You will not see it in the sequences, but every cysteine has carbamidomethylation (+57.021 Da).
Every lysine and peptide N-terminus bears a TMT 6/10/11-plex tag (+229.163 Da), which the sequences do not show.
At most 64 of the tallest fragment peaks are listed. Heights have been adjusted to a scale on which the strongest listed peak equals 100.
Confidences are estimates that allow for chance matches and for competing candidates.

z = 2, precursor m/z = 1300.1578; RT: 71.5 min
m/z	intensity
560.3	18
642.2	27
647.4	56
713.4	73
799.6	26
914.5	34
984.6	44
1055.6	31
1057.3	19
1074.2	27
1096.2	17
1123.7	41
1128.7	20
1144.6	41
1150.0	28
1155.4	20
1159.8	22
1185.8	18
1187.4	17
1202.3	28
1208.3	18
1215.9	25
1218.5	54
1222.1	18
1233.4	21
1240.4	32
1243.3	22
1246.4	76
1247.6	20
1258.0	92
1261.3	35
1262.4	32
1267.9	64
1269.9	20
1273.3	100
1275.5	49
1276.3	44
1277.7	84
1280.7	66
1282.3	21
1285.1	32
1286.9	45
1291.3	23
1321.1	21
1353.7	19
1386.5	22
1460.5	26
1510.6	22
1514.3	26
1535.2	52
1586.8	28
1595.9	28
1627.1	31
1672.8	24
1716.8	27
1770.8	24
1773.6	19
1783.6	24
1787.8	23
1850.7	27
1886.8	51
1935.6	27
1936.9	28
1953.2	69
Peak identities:
y6 713.4
y9 +TAV 984.6
y10 +A 1055.6
y13 +INA 1353.7
y22++ 1150.0
b4 560.3
b5 +S 647.4
b15 1716.8
b16 +A 1787.8
b17 +V 1886.8
b16-NH3 1770.8
a10 1218.5
prec-H2O++ 1291.3
Match: ASTASPCNNNINAATAVALQEPR
How sure: near certain
PTMs: only the fixed ones
Formula: C104[13C]4H180N33[15N]O38S
Explained intensity: 21%
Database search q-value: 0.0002
From protein: La-related protein 4 (LARP4, Q71RC2)
Location: 593-615
Neutral mass: 2598.301 Da
Order not fixed by the main ion series: S2-A4, P6-N10, I11-A13, A18-R23

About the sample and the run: Species of origin: Homo sapiens. Sample details: fraction: 17. Peptides were produced with trypsin as the protease. Which instrument and fragmentation? Orbitrap Fusion Lumos and CID. Fragment masses are of low resolution, good to about 0.5 m/z.